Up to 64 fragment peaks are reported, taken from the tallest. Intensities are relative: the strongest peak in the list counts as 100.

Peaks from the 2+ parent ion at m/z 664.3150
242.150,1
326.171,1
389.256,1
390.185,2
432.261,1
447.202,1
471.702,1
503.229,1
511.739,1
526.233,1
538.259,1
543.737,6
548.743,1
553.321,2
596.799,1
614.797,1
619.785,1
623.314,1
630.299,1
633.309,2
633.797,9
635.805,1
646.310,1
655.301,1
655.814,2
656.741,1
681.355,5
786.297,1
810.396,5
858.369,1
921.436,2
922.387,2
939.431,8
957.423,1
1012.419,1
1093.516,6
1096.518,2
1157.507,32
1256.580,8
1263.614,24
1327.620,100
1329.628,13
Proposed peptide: AVAM[Oxidation]EEEYNKK
How sure: very high, 99%
Molecular formula: C56H90N14O21S
Theoretical neutral mass: 1326.6126 Da
Error: +2.2 ppm
Bond coverage: 7 of 10
Source protein: Lon protease (lon, A5FG89)
Species: Flavobacterium johnsoniae
Measured neutral mass: 1326.615 Da
Order taken from the database: E7-Y8, N9-K11
Fragment annotation: 242.150 b3 | 389.256 y3 | 511.739 y8-CH4SO^2 | 543.737 y8^2 | 619.785 y10-H2O^2 | 655.301 prec-H2O^2 | 681.355 y5 | 810.396 y6 | 921.436 y7-H2O | 939.431 y7 | 1093.516 y9-CH4SO | 1157.507 y9 | 1256.580 y10 | 1327.620 prec

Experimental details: In terms of species, the sample is from Flavobacterium johnsoniae. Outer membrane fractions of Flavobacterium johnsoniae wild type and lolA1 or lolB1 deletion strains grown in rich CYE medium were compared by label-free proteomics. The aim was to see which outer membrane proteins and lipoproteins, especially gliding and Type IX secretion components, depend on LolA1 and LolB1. Digestion protease: trypsin. Instrument = timsTOF Pro.